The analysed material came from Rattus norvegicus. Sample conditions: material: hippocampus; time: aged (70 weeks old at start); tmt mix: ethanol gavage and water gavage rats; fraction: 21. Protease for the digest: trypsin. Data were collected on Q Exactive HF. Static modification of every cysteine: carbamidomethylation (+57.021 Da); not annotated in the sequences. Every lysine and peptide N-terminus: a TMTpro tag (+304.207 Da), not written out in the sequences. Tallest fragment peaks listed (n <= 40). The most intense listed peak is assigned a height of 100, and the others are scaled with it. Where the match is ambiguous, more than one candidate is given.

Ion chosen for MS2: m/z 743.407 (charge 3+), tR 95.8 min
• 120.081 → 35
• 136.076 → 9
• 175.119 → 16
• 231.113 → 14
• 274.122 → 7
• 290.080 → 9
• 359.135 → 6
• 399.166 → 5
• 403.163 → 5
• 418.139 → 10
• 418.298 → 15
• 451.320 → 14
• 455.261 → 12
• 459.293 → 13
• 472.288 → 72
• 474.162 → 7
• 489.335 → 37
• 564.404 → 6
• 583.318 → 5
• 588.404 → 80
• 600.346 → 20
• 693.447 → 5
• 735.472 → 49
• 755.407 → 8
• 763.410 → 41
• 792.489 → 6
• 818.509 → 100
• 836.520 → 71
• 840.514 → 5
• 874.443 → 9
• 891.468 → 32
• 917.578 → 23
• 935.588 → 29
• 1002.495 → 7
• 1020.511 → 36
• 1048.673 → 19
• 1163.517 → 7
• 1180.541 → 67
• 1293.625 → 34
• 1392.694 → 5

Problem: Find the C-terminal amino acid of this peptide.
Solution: The residue is arginine (R).

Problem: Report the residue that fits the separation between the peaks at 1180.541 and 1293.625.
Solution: Gap 113.084: leucine or isoleucine (L/I), residue mass 113.084.

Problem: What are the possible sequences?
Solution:
1. LAVFTVLCEQYQPSLR, near certain, 99%

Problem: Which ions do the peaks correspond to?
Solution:
ion	m/z
immonium F	120.081
immonium Y	136.076
y1	175.119
LC internal	274.122
CE internal	290.080
LCE internal	403.163
CEQ internal	418.139
b1	418.298
y4-NH3	455.261
y4	472.288
b2	489.335
y5-NH3	583.318
b3	588.404
y5	600.346
b4	735.472
y6	763.410
b5-H2O	818.509
b5	836.520
y7-NH3	874.443
y7	891.468
b6-H2O	917.578
b6	935.588
y8-H2O	1002.495
y8	1020.511
b7	1048.673
y9-NH3	1163.517
y9	1180.541
y10	1293.625
y11	1392.694

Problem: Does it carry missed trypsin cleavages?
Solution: It has none.

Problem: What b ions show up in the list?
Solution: b1, b2, b3, b4, b5, b6 and b7.